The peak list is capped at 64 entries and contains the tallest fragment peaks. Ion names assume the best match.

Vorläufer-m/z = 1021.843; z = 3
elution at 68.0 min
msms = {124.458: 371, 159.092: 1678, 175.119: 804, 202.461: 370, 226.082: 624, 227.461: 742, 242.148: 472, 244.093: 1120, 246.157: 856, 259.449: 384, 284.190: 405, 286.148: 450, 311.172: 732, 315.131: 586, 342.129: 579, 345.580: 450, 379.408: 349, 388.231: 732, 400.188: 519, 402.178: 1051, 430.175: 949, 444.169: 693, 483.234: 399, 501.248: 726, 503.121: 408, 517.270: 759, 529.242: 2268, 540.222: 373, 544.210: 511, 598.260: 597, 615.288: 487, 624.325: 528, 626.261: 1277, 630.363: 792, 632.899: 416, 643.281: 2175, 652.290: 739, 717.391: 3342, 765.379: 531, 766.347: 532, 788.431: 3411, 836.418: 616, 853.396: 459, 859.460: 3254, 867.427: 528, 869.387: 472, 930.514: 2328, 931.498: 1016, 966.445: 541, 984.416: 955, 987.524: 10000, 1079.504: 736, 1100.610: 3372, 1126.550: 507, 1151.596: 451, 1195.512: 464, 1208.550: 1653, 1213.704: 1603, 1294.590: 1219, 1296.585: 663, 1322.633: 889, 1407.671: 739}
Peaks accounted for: 159.09 (W immonium) | 175.12 (y1) | 226.08 (b3-H2O) | 244.09 (b3) | 246.16 (y2) | 311.17 (internal-VNP) | 315.13 (internal-AEN) | 342.13 (internal-PED) | 388.23 (y4) | 402.18 (a4) | 430.18 (b4) | 501.25 (a5) | 517.27 (y5) | 529.24 (b5) | 615.29 (a6) | 626.26 (b6-NH3) | 630.36 (y6) | 643.28 (b6) | 717.39 (y7) | 788.43 (y8) | 859.46 (y9) | 869.39 (b8) | 930.51 (y10) | 984.42 (b9) | 987.52 (y11) | 1100.61 (y12) | 1195.51 (b11) | 1213.70 (y13) | 1294.59 (b12) | 1407.67 (b13)
Putative IDs:
#1 GADWVNPEDPNVIAENELLGAAASIEAAAR (secure)
Mods: none | Elemental formula: C132H207N37O47 | Intensity explained: 73% | Precursor neutral mass: 3062.507 Da | Order not shown by the fragments: G1-D3, P7-E8, P10-N11, A14-E17

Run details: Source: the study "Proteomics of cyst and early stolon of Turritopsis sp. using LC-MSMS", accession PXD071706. Recorded for this sample: organism: Turritopsis sp; material: early stolon; treatment: mechanical injury. The proteins underwent trypsin digestion. Fragmentation by HCD; spectra measured on LTQ Orbitrap.